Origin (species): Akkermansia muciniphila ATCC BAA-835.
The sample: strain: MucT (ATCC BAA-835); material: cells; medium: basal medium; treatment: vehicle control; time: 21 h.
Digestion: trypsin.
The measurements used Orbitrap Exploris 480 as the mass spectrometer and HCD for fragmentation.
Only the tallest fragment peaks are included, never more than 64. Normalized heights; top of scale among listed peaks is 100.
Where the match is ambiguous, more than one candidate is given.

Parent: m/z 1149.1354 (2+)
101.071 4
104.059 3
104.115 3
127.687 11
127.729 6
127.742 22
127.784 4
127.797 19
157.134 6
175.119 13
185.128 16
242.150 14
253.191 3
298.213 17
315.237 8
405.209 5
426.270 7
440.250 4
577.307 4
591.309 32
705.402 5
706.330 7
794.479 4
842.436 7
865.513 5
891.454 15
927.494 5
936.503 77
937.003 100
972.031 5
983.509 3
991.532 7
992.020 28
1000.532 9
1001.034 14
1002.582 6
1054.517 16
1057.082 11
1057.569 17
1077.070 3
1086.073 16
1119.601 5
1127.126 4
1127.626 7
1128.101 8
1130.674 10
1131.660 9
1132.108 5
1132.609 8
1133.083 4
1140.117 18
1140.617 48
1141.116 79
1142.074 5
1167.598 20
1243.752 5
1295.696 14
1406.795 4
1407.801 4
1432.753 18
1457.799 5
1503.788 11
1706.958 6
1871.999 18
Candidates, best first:
#1 ALIQPGTLAHKLYGKDSVTER - very high
PTMs: none
Chemical formula: C102H169N29O31
Monoisotopic mass: 2296.2539 Da
Precursor mass error: +1.0 ppm
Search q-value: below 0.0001
Organism: Akkermansia muciniphila
Precursor neutral mass: 2296.256 Da
Assigned peaks:
m/z 175.119: y1
m/z 405.209: y3
m/z 591.309: y5
m/z 706.330: y6
m/z 891.454: y8
m/z 1054.517: y9
m/z 1167.598: y10
m/z 1295.696: y11
m/z 1432.753: y12
m/z 1503.788: y13
m/z 1871.999: y17
m/z 936.503: y17++
m/z 1000.532: y18++
m/z 1057.082: y19++
m/z 185.128: b2
m/z 298.213: b3
m/z 426.270: b4
m/z 794.479: b8
m/z 865.513: b9
m/z 1002.582: b10
m/z 1130.674: b11
m/z 1243.752: b12
m/z 1706.958: b16
m/z 927.494: y17-H2O++
m/z 991.532: y18-H2O++
m/z 992.020: y18-NH3++
m/z 157.134: a2
m/z 1140.617: precursor-NH3++
m/z 242.150: IQ internal
m/z 440.250: PGTLA internal
m/z 577.307: PGTLAH internal
m/z 101.071: imm. Q
m/z 937.003: y17++ 13C
m/z 1001.034: y18++ 13C
m/z 1141.116: precursor-NH3++ 13C